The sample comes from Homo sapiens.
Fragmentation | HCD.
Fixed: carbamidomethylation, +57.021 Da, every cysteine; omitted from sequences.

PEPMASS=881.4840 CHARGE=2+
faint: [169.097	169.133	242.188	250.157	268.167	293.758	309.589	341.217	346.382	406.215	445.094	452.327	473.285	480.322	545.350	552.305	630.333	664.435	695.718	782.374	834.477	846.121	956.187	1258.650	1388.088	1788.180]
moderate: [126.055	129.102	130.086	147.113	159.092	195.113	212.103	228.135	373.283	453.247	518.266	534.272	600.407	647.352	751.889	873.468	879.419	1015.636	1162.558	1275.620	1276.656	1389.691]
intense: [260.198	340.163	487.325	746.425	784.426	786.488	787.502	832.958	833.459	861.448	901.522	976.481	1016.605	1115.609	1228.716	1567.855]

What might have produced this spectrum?
  PPPNQIVDDWLNLLK (prob. 99%)

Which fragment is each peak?
786.488 y6
833.459 a8
976.481 b9
832.958 y14++
861.448 b8
901.522 y7
260.198 y2
1115.609 y9
1567.855 y13
746.425 b7
487.325 y4
340.163 internal PNQ
784.426 y13++
1228.716 y10
1389.691 b12
129.102 y1-H2O
147.113 y1
1162.558 b10
647.352 b6
453.247 internal PNQI
212.103 internal PN
600.407 y5
228.135 internal LN
159.092 Imm-W
195.113 b2
373.283 y3
130.086 y1-NH3
534.272 b5
1275.620 b11
406.215 b4
242.188 y2-H2O
630.333 b6-NH3

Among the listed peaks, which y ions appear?
y1, y2, y3, y4, y5, y6, y7, y9, y10, y13 and y14.

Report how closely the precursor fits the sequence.
theoretical_mz=881.4803; error=+4.2 ppm.

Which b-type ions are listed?
b2, b4, b5, b6, b7, b8, b9, b10, b11 and b12.

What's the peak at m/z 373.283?
It is y3 at m/z 373.283: the last 3 residues (LLK), charge 1+.